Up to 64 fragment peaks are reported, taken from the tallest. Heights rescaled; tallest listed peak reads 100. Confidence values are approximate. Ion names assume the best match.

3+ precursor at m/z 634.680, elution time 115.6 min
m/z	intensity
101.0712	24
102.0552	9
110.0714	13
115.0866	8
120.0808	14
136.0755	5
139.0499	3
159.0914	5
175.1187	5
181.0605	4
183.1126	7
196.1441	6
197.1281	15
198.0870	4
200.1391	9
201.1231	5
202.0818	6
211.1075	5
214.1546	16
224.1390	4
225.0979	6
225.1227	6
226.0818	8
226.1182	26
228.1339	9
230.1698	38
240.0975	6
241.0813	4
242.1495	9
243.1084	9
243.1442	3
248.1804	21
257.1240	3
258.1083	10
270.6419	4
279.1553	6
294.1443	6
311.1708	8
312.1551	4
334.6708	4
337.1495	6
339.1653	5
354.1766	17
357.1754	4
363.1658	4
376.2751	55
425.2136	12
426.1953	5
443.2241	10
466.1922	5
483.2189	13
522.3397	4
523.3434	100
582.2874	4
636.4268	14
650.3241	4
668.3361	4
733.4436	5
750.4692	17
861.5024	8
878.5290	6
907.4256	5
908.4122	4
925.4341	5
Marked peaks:
| m/z | ion |
|---|---|
| 376.2751 | y1 |
| 523.3434 | y2 |
| 636.4268 | y3 |
| 750.4692 | y4 |
| 878.5290 | y5 |
| 242.1495 | b2 |
| 443.2241 | b4 |
| 668.3361 | b6 |
| 925.4341 | b8 |
| 733.4436 | y4-NH3 |
| 861.5024 | y5-NH3 |
| 224.1390 | b2-H2O |
| 225.1227 | b2-NH3 |
| 311.1708 | b3-H2O |
| 312.1551 | b3-NH3 |
| 425.2136 | b4-H2O |
| 426.1953 | b4-NH3 |
| 650.3241 | b6-H2O |
| 907.4256 | b8-H2O |
| 908.4122 | b8-NH3 |
| 101.0712 | a1 |
| 214.1546 | a2 |
| 183.1126 | internal LS-H2O |
| 200.1391 | internal VQ-CO |
| 201.1231 | internal LS |
| 202.0818 | internal SN |
| 226.1182 | internal PQ |
| 228.1339 | internal VQ |
| 240.0975 | internal QE-H2O |
| 243.1084 | internal QN |
| 257.1240 | internal QQ |
| 258.1083 | internal QE |
| 339.1653 | internal QEV-H2O |
| 354.1766 | internal PQQ |
| 357.1754 | internal QEV |
| 483.2189 | internal PQQE |
| 582.2874 | internal PQQEV |
| 102.0552 | imm E |
| 120.0808 | imm F |
| 230.1698 | intact tag |
Top hit: QLSNPQQEVQNIFK[TMT6plex]
Estimated probability: 99%
Also possible: nothing close
PTMs: a TMT 6/10/11-plex tag on K14; Elemental formula: C81[13C]4H137N22[15N]O26; Calculated monoisotopic mass: 1901.0210 Da; Matched intensity: 77%; Bonds covered: 9 of 13; From protein: AP-2 complex subunit alpha-2 (Ap2a2, P17427); Location: 842-855; Residues the ladder does not order: Q1-L2, S3-N4, P5-Q6, Q7-E8

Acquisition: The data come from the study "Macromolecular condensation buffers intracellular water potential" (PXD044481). This one is from Mus musculus. Conditions of this sample: material: primary lung fibroblasts; tmt channels: control, hypoosmotic, hyperosmotic, low temperature, high temperature (duplicates) mixed in one run. The digestion used trypsin. Setup: Q Exactive, HCD.